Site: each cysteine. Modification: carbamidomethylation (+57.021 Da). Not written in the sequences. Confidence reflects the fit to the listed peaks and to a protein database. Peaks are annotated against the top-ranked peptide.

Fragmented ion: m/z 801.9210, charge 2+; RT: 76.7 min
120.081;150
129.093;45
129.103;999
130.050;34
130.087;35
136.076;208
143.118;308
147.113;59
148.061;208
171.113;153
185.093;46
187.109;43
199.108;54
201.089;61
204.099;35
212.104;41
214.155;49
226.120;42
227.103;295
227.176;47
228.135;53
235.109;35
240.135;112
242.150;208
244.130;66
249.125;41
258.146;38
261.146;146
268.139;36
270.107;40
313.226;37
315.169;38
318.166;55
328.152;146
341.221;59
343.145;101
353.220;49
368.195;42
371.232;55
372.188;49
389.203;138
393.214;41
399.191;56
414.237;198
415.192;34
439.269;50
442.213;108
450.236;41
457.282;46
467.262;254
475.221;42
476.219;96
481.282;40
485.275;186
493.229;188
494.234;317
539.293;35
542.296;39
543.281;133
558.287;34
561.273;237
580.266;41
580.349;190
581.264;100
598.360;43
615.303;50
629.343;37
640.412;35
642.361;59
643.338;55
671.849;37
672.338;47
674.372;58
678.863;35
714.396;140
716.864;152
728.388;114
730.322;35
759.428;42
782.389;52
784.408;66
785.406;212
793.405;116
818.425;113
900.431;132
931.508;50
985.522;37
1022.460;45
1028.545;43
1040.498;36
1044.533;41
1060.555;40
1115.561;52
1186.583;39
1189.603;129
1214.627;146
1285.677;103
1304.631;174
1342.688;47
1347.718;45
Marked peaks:
y1: 148.061
y2: 261.146
y3: 318.166
y4: 389.203
y8: 818.425
y9: 931.508
y10: 1060.555
y11: 1189.603
y12: 1304.631
y13++: 716.864
b2: 171.113
b4: 414.237
b5: 543.281
b7: 785.406
b8: 900.431
b9: 1028.545
b10: 1115.561
b10++: 558.287
b11: 1214.627
b12: 1285.677
b12++: 643.338
b13: 1342.688
b13++: 671.849
b14++: 728.388
y1-H2O: 130.050
b8-NH3++: 442.213
a2: 143.118
prec-NH3++: 793.405
VAG internal: 228.135
SVA-H2O internal: 240.135
AGL internal: 242.150
SVA internal: 258.146
SVAG internal: 315.169
VAGL internal: 341.221
Possible sequences:
#1 GIKDEELDKSVAGLE | very strong, 99%
Modifications: none | Formula: C68H115N17O27 | Calculated monoisotopic mass: 1601.8148 Da | Cleavages seen: 13 of 14 | Order not fixed by the main ion series: G1-I2

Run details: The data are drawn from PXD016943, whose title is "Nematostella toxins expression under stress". Sample source (organism): Nematostella vectensis. Recorded for this sample: material: whole polyps (3 females pooled); strain: North Carolina population; treatment: control (20 °C, normal conditions). The digesting enzyme was trypsin. Instrument: Q Exactive (fragmentation by HCD).